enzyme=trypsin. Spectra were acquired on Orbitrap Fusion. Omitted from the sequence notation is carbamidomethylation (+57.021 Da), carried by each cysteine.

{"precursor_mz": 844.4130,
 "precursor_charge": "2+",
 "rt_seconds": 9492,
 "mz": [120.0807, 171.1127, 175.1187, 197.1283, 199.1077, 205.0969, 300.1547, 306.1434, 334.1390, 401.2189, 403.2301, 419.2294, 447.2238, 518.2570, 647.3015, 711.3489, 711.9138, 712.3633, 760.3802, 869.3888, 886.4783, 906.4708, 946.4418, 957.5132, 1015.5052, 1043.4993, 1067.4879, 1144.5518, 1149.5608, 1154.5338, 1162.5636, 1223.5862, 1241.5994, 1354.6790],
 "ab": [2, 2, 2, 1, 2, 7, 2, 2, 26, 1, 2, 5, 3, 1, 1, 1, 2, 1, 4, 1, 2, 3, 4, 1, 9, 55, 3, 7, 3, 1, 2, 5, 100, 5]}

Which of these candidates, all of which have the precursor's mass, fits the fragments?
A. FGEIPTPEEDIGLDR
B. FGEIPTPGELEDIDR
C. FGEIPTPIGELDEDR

B
b and y ions that find a matching peak: 10 for A, 13 for B and 10 for C.

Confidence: firm, 99%
Fragment annotation:
y1: 175.12
y3: 403.23
y4: 518.26
y5: 647.30
y6: 760.38
y8: 946.44
y9: 1043.50
y10: 1144.55
y11: 1241.60
y12: 1354.68
b2: 205.10
b3: 334.14
b4: 447.22
y11-H2O: 1223.59
a3: 306.14
a4: 419.23
internal PT-CO: 171.11
internal PT: 199.11
internal GEI: 300.15
immonium F: 120.08